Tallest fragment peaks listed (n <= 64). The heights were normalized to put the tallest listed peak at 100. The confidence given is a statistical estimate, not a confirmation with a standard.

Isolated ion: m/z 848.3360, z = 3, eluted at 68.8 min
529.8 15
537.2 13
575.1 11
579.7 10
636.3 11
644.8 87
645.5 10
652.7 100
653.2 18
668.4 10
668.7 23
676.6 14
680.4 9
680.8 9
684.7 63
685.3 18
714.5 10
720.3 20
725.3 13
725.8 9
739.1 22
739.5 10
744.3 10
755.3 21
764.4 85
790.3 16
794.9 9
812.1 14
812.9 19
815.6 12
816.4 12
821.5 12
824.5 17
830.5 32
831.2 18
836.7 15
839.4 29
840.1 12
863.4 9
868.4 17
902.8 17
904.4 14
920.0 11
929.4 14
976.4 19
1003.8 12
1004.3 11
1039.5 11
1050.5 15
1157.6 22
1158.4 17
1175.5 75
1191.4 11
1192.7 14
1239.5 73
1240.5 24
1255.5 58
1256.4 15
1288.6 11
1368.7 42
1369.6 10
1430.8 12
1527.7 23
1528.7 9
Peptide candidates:
- GQEM(ox)C(cam)DHYM(ox)APPNQLAMAC(cam)MR (0.85)
Mods: oxidation on M4, carbamidomethylation on C5, oxidation on M9 and carbamidomethylation on C19 | Precursor mass error: -5.0 ppm | Cleavages seen: 9 of 20 | Source protein: GS catalytic domain-containing protein (AB1Y20_014018, A0AB34II45) | Position in protein: 255-275 | Stretches of unproven order: G1-D6, H7-M9, N13-L15, C19-R21
Marked peaks:
529.8 15 ?
537.2 13 y4
575.1 11 ?
579.7 10 ?
636.3 11 ?
644.8 87 y11^2+
645.5 10 ?
652.7 100 ?
653.2 18 ?
668.4 10 y5
668.7 23 ?
676.6 14 ?
680.4 9 y12^2+
680.8 9 ?
684.7 63 ?
685.3 18 ?
714.5 10 ?
720.3 20 b6-NH3
725.3 13 b12^2+
725.8 9 ?
739.1 22 ?
739.5 10 y6
744.3 10 ?
755.3 21 ?
764.4 85 ?
790.3 16 ?
794.9 9 ?
812.1 14 ?
812.9 19 ?
815.6 12 ?
816.4 12 ?
821.5 12 ?
824.5 17 ?
830.5 32 ?
831.2 18 ?
836.7 15 ?
839.4 29 ?
840.1 12 ?
863.4 9 ?
868.4 17 ?
902.8 17 b15^2+
904.4 14 y15^2+
920.0 11 ?
929.4 14 ?
976.4 19 ?
1003.8 12 b17^2+
1004.3 11 ?
1039.5 11 b18^2+
1050.5 15 ?
1157.6 22 ?
1158.4 17 ?
1175.5 75 ?
1191.4 11 y10
1192.7 14 ?
1239.5 73 ?
1240.5 24 ?
1255.5 58 b10
1256.4 15 b10 13C
1288.6 11 y11
1368.7 42 ?
1369.6 10 ?
1430.8 12 ?
1527.7 23 ?
1528.7 9 ?

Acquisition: Material from Prymnesium parvum was analysed. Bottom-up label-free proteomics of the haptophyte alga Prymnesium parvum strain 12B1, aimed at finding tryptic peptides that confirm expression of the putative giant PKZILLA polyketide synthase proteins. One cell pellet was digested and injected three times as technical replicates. Sample conditions: strain: 12B1; material: lyophilized cell pellet; extract: tryptic peptides (urea/SDS lysate). Proteolysis: trypsin. Fragmentation by CID; spectra measured on Orbitrap Fusion. Low-resolution MS/MS; allow 0.5 m/z on fragment masses.